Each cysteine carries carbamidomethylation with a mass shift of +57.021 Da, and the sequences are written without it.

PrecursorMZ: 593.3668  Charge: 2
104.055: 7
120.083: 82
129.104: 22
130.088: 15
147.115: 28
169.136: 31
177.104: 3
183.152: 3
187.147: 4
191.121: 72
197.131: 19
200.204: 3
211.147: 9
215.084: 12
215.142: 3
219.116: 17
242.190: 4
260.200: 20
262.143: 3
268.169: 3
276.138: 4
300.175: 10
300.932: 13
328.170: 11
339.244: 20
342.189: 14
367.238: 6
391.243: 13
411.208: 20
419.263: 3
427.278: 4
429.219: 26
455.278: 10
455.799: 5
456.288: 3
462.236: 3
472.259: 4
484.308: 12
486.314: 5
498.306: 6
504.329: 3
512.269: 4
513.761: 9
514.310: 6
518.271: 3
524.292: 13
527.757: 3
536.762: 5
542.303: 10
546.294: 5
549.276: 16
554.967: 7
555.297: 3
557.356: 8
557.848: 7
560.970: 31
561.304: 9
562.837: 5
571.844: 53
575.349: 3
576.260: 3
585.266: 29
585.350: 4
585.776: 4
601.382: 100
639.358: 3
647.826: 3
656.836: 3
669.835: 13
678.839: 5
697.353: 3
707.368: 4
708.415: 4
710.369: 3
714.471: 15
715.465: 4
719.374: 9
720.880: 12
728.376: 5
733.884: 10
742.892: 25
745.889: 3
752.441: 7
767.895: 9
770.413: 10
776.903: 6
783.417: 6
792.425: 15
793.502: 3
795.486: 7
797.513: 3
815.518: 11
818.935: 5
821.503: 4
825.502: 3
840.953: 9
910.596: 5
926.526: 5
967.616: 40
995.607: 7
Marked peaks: 104.055 Imm-M; 120.083 Imm-F; 129.104 y1-H2O+; 130.088 y1-NH3+; 147.115 y1+; 191.121 a2+; 219.116 b2+; 242.190 y2-H2O+; 260.200 y2+; 276.138 b3+; 342.189 internal PLM; 367.238 internal GLT[-18.0106]I; 391.243 y3+; 455.278 internal IPLM; 455.799 y8++; 472.259 b5+; 484.308 y9++; 504.329 y4+; 557.356 a6+; 557.848 y10++; 585.350 b6+; 601.382 y5+; 714.471 y6+; 795.486 b8+; 797.513 y7+; 910.596 y8+; 926.526 b9+; 967.616 y9+
Proposed sequence: AFGLT[-18.0106]IPLMLK
Reliability: low, 50%

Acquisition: Recorded for this sample: material: bacterial cells; medium: meat simulation medium; time: exponential growth phase. The enzyme used for digestion was trypsin. How were the spectra acquired? On Q Exactive HF-X, using HCD.